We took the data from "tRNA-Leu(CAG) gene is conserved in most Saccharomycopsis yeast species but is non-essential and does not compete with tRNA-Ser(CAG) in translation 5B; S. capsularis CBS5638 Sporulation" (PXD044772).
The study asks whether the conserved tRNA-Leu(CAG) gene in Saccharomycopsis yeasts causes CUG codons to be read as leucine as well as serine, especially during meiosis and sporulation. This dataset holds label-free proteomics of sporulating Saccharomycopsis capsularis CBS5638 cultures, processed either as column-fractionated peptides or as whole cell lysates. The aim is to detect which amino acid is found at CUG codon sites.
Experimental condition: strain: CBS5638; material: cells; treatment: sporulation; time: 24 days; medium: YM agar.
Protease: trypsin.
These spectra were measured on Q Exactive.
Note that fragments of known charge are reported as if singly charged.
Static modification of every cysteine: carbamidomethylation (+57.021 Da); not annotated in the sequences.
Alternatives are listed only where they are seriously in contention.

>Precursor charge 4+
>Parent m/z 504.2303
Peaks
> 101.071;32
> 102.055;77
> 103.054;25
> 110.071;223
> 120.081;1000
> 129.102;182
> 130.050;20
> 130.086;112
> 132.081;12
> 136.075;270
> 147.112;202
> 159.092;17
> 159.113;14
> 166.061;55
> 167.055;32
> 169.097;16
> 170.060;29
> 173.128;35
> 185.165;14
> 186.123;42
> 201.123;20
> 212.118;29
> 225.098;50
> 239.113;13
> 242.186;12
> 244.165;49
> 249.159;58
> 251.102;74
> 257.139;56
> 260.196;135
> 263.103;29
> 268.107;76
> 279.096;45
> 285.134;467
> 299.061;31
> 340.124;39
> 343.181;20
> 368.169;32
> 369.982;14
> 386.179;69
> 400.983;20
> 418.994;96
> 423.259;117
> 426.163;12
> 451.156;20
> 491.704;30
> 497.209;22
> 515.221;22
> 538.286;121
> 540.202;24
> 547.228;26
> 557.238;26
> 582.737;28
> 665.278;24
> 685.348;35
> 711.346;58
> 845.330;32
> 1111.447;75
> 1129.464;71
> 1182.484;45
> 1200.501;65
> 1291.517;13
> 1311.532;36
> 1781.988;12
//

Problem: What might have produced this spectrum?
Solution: FHTEFQSHDAEFDYLK
Est. probability: 0.99

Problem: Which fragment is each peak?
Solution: y1 +K (147.112); y2 +L (260.196); y3 +Y (423.259); y4 +D (538.286); y5 +F (685.348); y5²⁺ (343.181); b2 +FH (285.134); b3 +T (386.179); b4 +E (515.221); b9 (1129.464); b10 +A (1200.501); b11²⁺ +E (665.278); y1-H2O (129.102); y1-NH3 (130.086); y2-H2O (242.186); b3-H2O (368.169); b4-H2O (497.209); b9-H2O (1111.447); b10-H2O (1182.484); b11-H2O (1311.532); a2 (257.139); SH internal (225.098); HT internal (239.113); DY-CO internal (251.102); FD internal (263.103); DY internal (279.096); SHD internal (340.124); FDY internal (426.163); Imm-Q (101.071); Imm-E (102.055); Imm-H (110.071); Imm-F (120.081); Imm-Y (136.075)

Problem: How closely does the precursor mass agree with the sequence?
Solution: Theory gives m/z 504.2299; the error is then +0.8 ppm.